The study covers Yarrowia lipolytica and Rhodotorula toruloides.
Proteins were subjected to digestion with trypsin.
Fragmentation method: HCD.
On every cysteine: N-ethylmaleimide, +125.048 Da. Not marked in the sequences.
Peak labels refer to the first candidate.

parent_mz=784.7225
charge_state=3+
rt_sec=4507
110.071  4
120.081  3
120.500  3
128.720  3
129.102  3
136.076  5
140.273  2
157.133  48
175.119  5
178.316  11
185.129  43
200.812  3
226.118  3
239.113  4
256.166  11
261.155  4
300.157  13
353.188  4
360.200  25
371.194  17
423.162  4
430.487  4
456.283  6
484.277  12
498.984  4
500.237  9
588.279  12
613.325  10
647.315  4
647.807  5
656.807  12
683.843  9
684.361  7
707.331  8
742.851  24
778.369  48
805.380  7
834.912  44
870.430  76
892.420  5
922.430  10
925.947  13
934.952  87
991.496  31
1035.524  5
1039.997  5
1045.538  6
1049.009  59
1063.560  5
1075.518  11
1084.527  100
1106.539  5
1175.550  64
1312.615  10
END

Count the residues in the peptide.
It contains 23 residues.

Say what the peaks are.
| m/z | ion |
|---|---|
| 110.071 | immonium H |
| 157.133 | a2 |
| 175.119 | y1 |
| 185.129 | b2 |
| 239.113 | int. TH |
| 256.166 | b3 |
| 300.157 | int. LAD |
| 353.188 | b4-H2O |
| 360.200 | y3 |
| 371.194 | b4 |
| 456.283 | a5 |
| 484.277 | b5 |
| 588.279 | y11++ |
| 613.325 | b6 |
| 647.315 | y6 |
| 647.807 | y12-H2O++ |
| 656.807 | y12++ |
| 684.361 | b7 |
| 707.331 | y13++ |
| 742.851 | y14++ |
| 778.369 | y15++ |
| 805.380 | y8 |
| 834.912 | y16++ |
| 870.430 | y17++ |
| 892.420 | y9 |
| 925.947 | y18-H2O++ |
| 934.952 | y18++ |
| 991.496 | y19++ |
| 1039.997 | y20-H2O++ |
| 1049.009 | y20++ |
| 1075.518 | y21-H2O++ |
| 1084.527 | y21++ |
| 1175.550 | y11 |
| 1312.615 | y12 |

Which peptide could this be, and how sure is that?
1) ALADLEALAATHPWSGTATDGQR, probability 0.99

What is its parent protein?
methylmalonate-semialdehyde dehydrogenase (CoA acylating) (RHTO0S_03e07954g, A0A061AL30, Rhodotorula toruloides), residues 29 to 51; the same sequence is also encoded elsewhere (other genes: 2).

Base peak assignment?
The signal at m/z 1084.527 is annotated y21++: the last 21 residues (ADLEALAATHPWSGTATDGQR), charge 2+.

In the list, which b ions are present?
b2, b3, b4, b5, b6 and b7.

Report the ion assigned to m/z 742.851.
The peak at m/z 742.851 is assigned to y14++, which represents the last 14 residues (ATHPWSGTATDGQR), charge 2+.